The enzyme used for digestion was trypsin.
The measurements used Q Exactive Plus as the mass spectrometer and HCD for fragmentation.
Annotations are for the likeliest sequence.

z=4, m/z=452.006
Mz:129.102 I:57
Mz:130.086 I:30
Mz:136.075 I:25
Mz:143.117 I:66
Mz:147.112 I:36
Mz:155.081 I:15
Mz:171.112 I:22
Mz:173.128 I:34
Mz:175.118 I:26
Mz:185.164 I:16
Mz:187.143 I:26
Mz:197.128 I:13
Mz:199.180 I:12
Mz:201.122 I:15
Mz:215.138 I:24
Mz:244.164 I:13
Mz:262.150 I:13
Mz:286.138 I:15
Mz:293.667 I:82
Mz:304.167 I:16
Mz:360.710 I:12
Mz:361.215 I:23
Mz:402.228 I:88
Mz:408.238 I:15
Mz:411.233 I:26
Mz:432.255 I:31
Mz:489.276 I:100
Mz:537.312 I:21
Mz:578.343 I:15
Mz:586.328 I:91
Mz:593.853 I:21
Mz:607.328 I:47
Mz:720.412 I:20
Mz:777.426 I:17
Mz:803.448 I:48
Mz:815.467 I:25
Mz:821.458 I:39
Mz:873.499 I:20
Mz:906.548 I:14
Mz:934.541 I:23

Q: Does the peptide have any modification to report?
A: No, none to report.

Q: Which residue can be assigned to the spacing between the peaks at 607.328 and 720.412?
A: Subtraction gives 113.084, which matches the residue mass of leucine or isoleucine (L/I) (113.084).

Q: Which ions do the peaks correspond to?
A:
ion	m/z
y1	175.118
y2	262.150
y3	361.215
y4	432.255
y5	489.276
y6	586.328
y6^2+	293.667
b5	607.328
b5^2+	304.167
b6	720.412
b6^2+	360.710
b7	821.458
b7^2+	411.233
b8	934.541
b7-H2O	803.448
b7-H2O^2+	402.228
a8	906.548
int(LG-CO)	143.117
int(PG)	155.081
int(LG)	171.112
int(IT-CO)	187.143
int(IT-H2O)	197.128
int(IT)	215.138
int(LGD)	286.138

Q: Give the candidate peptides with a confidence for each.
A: RHIAEITLLGDPGAVSR (very strong, 99%)

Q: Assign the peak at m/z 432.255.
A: m/z 432.255 is due to y4, that is, the last 4 residues (AVSR), charge 1+.

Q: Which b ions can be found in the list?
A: b5, b6, b7 and b8.

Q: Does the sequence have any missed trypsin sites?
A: It contains 1, located after R1.